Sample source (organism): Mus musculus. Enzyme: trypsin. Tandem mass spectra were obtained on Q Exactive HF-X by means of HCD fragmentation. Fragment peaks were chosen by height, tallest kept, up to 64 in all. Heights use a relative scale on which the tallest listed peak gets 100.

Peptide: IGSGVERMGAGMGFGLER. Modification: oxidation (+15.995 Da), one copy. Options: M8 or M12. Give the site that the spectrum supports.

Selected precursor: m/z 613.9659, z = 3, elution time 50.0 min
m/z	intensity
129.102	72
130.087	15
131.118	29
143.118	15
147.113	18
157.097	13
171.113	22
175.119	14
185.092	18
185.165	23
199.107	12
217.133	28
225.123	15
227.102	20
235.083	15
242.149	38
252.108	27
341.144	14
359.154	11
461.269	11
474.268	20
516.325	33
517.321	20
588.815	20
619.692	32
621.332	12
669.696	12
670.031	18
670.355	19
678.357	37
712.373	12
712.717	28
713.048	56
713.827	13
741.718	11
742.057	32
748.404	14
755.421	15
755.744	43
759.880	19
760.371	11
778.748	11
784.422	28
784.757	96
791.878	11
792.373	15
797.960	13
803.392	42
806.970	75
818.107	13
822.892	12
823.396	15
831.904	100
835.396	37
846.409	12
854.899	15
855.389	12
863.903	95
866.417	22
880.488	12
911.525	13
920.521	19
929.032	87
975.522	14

The peptide is IGSGVERM(+15.99)GAGMGFGLER, with the modification on M8. Checked against b8 at 846.409 and y8 at 866.417: M8 fits, no fit for M12.

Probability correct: 0.98
Peak annotations:
| m/z | ion |
|---|---|
| 143.118 | a2 |
| 171.113 | b2 |
| 175.119 | y1 |
| 474.268 | y4 |
| 621.332 | y5 |
| 678.357 | y6 |
| 713.827 | y13^2+ |
| 759.880 | y15-CH4SO^2+ |
| 791.878 | y15^2+ |
| 792.373 | y7-NH3 |
| 803.392 | y16-CH4SO^2+ |
| 831.904 | y17-CH4SO^2+ |
| 835.396 | y16^2+ |
| 846.409 | b8 |
| 854.899 | y17-H2O^2+ |
| 855.389 | y17-NH3^2+ |
| 863.903 | y17^2+ |
| 866.417 | y8 |